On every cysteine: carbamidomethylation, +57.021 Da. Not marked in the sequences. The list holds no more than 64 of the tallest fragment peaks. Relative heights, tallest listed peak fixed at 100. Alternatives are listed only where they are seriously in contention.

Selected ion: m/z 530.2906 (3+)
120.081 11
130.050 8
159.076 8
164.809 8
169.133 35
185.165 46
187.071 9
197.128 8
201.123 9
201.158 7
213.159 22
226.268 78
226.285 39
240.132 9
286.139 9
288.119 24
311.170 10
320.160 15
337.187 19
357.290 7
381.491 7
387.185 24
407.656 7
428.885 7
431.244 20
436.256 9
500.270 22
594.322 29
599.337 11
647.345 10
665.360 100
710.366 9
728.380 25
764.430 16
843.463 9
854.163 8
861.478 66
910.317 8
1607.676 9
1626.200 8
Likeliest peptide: VLTGEVEPVAGTVW[Trp->Kynurenin]K
Estimated confidence: highly likely, 90%
PTMs: oxidation to kynurenine on W14; Calculated mass: 1587.8508 Da; Precursor error: -0.5 ppm; Matched intensity: 71%; Cleavages seen: 9 of 14; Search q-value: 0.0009; Protein match: Elongation factor 3 (CHLRE_04g222700v5, A8ISZ1); Residues: 734-748; Observed mass: 1587.850 Da; Order not fixed by the main ion series: V1-L2, T3-E5, G11-T12, W14-K15
Annotation:
* 159.076 = internal TG
* 169.133 = internal PV-CO
* 185.165 = a2
* 187.071 = internal GE
* 197.128 = internal PV
* 201.123 = internal TV
* 213.159 = b2
* 286.139 = internal GEV
* 288.119 = internal TGE
* 320.160 = y2-NH3
* 337.187 = y2
* 387.185 = internal TGEV
* 431.244 = y8^2+
* 436.256 = y3
* 500.270 = b5
* 594.322 = y5
* 599.337 = b6
* 647.345 = y6-H2O
* 665.360 = y6
* 710.366 = b7-H2O
* 728.380 = b7
* 764.430 = y7
* 843.463 = y8-H2O
* 861.478 = y8

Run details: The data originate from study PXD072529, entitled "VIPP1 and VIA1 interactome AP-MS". The study's record names Synechocystis sp. PCC 6803 and Chlamydomonas reinhardtii. The study identifies interaction partners of the chloroplast protein VIA1 and the thylakoid remodelling factor VIPP1, using FLAG and anti-VIPP1 co-immunoprecipitation with mass spectrometry in Chlamydomonas reinhardtii under standard and high light, in wild type and via1 backgrounds, with bead-only or untagged controls. A FLAG IP of a tagged VIA1 ortholog in Synechocystis sp. PCC 6803 tests conservation. The sample: extract: co-immunoprecipitation eluate, in-gel trypsin digest. Enzymatic digestion was performed using trypsin. Peptide fragmentation: HCD.